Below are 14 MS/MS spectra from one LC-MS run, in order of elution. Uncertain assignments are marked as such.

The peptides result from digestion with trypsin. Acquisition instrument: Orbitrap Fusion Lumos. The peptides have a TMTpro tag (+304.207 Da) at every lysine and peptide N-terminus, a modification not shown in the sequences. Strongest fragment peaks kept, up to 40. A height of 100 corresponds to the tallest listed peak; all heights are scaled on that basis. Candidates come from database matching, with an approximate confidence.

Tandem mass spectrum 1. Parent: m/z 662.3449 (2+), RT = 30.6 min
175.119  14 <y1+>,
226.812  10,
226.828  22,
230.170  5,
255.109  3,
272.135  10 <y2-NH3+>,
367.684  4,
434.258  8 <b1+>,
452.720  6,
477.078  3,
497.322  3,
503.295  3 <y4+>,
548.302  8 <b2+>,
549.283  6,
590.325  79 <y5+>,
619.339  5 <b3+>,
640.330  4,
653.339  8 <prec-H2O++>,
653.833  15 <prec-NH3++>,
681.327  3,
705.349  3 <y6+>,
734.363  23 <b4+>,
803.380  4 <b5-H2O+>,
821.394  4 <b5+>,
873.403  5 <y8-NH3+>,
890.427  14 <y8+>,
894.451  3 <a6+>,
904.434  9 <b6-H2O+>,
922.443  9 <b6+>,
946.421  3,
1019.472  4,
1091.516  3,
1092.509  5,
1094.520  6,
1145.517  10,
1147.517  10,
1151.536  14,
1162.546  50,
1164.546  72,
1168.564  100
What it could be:
1. ENADSTLNR - 0.99
Mods: only the fixed ones
Backbone bonds with an ion: 7 of 8
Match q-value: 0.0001
Neutral mass: 1322.675 Da

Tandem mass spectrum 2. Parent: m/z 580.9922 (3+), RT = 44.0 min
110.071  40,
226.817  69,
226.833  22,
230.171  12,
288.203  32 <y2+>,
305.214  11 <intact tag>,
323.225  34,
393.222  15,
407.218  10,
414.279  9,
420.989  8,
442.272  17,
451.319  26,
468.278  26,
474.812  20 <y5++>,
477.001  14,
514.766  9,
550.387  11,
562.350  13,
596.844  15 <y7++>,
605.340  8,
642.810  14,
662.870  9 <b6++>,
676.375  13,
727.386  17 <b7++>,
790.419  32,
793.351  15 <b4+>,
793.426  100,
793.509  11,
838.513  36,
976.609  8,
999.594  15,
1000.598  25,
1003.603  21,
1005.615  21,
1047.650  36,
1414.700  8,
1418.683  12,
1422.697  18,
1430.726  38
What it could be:
1. EDEDVKEIR - 0.90
Mods: only the fixed ones
Backbone bonds with an ion: 4 of 8
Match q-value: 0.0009
Neutral mass: 1739.955 Da

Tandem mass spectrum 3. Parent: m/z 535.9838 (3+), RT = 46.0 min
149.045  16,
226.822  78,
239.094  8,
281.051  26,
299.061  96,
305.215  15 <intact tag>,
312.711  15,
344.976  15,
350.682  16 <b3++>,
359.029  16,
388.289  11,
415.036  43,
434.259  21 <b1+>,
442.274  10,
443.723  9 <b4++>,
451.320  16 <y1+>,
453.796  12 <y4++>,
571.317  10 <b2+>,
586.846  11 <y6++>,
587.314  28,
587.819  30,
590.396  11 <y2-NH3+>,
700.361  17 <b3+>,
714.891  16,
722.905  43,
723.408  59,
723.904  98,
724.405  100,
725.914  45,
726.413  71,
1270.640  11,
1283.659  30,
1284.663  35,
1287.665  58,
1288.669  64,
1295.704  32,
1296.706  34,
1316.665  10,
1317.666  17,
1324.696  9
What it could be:
1. EHEWLRK - 0.90
Mods: only the fixed ones
Backbone bonds with an ion: 5 of 6
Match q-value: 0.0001
Neutral mass: 1604.930 Da

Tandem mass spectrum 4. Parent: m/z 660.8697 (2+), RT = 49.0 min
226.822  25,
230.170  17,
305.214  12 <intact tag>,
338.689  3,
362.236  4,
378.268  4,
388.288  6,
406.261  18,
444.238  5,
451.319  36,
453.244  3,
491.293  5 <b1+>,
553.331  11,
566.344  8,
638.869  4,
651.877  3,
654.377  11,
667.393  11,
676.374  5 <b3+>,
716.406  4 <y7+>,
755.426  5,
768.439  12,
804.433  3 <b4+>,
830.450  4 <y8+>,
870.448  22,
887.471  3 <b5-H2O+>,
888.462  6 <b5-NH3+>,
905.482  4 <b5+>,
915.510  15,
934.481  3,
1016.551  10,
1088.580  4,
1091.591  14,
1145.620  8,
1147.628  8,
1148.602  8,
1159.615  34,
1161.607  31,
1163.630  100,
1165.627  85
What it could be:
1. WNAQTVAAR - 0.90
Mods: only the fixed ones
Backbone bonds with an ion: 5 of 8
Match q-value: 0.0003
Neutral mass: 1319.725 Da

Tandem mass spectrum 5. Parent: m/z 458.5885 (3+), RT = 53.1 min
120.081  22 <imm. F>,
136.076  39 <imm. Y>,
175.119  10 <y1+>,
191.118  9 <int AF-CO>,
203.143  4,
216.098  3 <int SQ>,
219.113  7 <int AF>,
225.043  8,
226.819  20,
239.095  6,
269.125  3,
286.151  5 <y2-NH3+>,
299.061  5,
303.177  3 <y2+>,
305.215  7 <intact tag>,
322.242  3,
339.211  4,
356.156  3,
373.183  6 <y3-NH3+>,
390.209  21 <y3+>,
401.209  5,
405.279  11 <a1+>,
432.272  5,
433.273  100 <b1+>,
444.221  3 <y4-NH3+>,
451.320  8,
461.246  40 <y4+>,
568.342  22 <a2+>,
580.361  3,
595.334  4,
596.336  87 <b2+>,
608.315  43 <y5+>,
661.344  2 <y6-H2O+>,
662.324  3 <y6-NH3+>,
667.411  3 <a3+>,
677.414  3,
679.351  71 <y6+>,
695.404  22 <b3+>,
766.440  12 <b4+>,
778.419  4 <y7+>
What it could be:
1. QYVAFASQR - 0.99
Mods: only the fixed ones
Backbone bonds with an ion: 8 of 8
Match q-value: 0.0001
Neutral mass: 1372.744 Da

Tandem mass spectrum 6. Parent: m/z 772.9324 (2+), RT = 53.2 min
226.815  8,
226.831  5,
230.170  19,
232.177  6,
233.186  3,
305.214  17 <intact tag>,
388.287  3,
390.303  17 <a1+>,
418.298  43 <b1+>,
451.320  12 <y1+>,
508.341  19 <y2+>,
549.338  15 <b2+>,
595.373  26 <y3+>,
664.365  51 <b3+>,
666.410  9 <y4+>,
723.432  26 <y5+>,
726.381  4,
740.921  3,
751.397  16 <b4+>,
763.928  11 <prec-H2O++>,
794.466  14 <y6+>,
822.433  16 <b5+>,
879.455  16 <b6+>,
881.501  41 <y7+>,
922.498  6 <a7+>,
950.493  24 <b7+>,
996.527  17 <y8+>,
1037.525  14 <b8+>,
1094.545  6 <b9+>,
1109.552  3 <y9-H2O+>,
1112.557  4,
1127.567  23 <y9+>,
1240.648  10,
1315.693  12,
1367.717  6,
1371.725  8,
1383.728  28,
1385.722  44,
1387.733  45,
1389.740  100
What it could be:
1. LMDSAGASGK - 0.99
Mods: only the fixed ones
Backbone bonds with an ion: 9 of 9
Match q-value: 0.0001
Neutral mass: 1543.850 Da

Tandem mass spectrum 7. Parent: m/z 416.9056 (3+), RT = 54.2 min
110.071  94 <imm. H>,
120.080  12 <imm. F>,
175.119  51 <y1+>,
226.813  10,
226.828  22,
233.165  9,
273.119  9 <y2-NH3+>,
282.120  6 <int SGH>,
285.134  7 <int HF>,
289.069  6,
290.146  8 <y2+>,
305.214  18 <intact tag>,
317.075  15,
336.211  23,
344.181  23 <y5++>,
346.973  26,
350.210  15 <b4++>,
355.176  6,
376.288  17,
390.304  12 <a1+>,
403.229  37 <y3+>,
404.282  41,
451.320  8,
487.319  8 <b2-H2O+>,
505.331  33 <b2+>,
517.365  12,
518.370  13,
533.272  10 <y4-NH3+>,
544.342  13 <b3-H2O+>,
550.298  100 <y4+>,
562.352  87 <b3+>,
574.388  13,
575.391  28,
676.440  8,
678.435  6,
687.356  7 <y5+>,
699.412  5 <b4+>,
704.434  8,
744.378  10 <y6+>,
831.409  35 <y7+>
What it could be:
1. LSGHFLDR - 0.99
Mods: only the fixed ones
Backbone bonds with an ion: 7 of 7
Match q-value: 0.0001
Neutral mass: 1247.695 Da

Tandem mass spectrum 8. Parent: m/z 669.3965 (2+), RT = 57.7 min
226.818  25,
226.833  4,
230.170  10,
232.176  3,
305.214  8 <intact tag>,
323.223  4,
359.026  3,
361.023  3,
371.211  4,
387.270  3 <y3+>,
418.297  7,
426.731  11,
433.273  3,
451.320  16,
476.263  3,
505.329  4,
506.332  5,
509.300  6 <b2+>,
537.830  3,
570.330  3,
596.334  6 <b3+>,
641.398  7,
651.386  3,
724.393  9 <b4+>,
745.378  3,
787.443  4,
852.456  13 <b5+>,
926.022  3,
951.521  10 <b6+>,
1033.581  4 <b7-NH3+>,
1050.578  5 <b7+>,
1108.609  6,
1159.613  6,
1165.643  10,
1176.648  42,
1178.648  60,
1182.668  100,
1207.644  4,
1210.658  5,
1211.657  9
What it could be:
1. GFSQQVVLR - 0.90
Mods: only the fixed ones
Backbone bonds with an ion: 6 of 8
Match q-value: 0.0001
Neutral mass: 1336.778 Da

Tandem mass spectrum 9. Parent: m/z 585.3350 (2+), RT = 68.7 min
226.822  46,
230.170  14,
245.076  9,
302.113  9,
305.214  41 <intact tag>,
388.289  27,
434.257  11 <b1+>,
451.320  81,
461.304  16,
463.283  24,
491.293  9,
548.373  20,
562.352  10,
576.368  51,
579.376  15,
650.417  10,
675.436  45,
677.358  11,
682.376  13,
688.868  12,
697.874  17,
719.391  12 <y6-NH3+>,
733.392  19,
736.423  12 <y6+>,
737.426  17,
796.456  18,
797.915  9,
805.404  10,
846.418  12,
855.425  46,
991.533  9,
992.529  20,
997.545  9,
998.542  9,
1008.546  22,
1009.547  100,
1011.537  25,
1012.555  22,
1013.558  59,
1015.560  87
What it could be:
1. EAPFVFR - 0.60
Neutral mass: 1168.655 Da

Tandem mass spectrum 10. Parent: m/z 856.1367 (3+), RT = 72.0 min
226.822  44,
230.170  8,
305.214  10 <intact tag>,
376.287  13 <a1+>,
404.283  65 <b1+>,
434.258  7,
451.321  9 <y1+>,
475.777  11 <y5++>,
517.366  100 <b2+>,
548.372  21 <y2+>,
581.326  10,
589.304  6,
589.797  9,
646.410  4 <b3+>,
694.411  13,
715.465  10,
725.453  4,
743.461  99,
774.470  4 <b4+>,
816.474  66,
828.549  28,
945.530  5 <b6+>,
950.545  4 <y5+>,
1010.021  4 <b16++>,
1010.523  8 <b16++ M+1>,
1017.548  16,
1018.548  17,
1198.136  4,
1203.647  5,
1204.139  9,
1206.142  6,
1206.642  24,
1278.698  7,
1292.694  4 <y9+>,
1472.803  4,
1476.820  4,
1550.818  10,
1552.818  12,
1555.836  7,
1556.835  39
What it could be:
1. VIEQGNVMVLGGDMRDPK - 0.99
Mods: only the fixed ones
Backbone bonds with an ion: 9 of 17
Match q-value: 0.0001
Neutral mass: 2565.388 Da

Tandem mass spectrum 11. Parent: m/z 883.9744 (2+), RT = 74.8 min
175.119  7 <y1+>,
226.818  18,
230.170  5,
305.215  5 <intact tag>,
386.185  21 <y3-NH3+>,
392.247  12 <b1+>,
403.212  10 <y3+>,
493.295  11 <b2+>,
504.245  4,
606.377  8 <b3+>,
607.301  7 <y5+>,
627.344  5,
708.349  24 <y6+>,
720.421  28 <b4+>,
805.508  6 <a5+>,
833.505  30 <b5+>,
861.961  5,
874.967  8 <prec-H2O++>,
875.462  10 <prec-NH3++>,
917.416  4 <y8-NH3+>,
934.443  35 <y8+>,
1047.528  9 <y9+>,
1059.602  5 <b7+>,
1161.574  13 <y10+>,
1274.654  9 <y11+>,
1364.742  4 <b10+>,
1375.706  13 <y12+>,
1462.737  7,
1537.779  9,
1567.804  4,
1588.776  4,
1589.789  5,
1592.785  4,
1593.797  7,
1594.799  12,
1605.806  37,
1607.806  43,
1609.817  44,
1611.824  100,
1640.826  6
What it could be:
1. STLNLPETGFPMR - 0.99
Mods: only the fixed ones
Backbone bonds with an ion: 9 of 12
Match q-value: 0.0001
Neutral mass: 1765.934 Da

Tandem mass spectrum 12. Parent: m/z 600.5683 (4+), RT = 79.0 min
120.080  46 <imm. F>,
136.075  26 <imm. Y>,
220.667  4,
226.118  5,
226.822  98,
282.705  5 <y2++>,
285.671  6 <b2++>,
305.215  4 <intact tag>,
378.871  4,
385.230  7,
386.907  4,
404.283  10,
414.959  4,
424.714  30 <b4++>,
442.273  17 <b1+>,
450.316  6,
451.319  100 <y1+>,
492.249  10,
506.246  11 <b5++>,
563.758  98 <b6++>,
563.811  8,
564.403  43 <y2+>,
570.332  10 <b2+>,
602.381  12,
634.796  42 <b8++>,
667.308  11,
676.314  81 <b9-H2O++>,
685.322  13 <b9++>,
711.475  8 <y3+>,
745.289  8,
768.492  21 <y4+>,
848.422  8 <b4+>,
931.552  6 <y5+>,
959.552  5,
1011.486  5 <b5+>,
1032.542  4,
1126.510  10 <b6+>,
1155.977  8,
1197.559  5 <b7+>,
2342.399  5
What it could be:
1. HQYDYDAATVYGFLK - 0.99
Mods: only the fixed ones
Backbone bonds with an ion: 13 of 14
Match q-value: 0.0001
Neutral mass: 2398.244 Da

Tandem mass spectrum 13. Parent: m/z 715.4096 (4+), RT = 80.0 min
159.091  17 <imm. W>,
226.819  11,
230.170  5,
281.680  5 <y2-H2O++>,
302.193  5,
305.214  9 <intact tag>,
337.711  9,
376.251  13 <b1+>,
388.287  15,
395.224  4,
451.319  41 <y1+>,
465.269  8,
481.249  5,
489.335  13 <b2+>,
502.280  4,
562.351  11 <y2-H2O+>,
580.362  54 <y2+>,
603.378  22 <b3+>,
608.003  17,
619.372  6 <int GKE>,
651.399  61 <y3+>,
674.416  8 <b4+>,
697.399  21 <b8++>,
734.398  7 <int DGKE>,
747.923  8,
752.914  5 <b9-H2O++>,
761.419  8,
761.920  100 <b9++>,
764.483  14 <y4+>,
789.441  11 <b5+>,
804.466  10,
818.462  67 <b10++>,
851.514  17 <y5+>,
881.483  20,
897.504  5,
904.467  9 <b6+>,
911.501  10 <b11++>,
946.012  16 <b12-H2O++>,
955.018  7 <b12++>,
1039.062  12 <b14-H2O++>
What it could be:
1. ALNADDGKEIWSVSLAEK - 0.99
Mods: only the fixed ones
Backbone bonds with an ion: 16 of 17
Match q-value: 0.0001
Neutral mass: 2857.609 Da

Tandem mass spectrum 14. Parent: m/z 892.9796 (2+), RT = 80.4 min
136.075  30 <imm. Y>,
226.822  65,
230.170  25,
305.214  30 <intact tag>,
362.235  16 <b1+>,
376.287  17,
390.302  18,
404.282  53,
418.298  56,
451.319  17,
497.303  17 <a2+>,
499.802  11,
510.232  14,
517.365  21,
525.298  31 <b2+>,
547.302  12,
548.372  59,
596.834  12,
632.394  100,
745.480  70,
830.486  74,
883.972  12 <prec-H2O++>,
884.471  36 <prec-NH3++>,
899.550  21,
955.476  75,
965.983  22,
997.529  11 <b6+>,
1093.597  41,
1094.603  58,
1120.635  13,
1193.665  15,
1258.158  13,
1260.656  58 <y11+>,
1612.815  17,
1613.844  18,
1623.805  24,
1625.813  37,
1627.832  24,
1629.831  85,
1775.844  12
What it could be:
1. GYPFEVVLSGQER - 0.90
Mods: only the fixed ones
Backbone bonds with an ion: 3 of 12
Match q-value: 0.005
Neutral mass: 1783.945 Da
Further peaks fit a co-eluting peptide: LVDLPGYGYAEVPEEMKR (3+, m/z 892.15): b2+ 517.365, b3+ 632.394, b4+ 745.480, b6+ 899.550, y6+ 1093.597